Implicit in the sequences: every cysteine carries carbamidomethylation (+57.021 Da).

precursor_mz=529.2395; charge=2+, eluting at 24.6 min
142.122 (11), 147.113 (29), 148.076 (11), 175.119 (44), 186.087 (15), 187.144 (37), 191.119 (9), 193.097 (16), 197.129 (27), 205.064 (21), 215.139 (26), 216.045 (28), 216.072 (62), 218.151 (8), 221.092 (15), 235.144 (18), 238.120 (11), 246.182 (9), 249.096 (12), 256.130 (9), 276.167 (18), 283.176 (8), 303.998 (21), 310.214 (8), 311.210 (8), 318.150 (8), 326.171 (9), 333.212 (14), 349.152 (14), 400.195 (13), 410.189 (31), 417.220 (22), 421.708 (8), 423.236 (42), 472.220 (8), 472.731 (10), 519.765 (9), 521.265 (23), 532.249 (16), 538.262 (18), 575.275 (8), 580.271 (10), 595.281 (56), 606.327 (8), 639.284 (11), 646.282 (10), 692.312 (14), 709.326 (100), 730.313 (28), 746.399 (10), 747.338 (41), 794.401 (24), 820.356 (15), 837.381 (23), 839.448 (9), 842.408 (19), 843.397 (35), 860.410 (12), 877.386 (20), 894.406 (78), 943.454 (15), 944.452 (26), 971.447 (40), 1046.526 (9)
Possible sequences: {"YGQNGDFTR": 0.99}
Precursor mass error: +1.9 ppm
Explained intensity: 36%
Bond coverage: 8 of 8
Source protein: Signal recognition particle subunit SRP72 (SRP72, E1BB38)
Residues: 21-29
Organism: Bos taurus
Residues whose order the peaks leave open: none
Fragment annotation: 709.326 -> y6, 894.406 -> y8, 595.281 -> y5, 175.119 -> y1, 423.236 -> y3, 410.189 -> y7-H2O^2, 837.381 -> y7, 877.386 -> y8-NH3, 538.262 -> y4, 276.167 -> y2, 193.097 -> a2, 221.092 -> b2, 820.356 -> y7-NH3, 349.152 -> b3

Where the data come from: The sample was taken from Bos taurus. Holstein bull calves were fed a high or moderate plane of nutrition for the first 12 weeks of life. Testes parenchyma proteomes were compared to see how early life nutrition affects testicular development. Sample conditions: material: testes parenchyma. The digesting enzyme was trypsin. Precursors were fragmented using HCD; instrument: Q Exactive.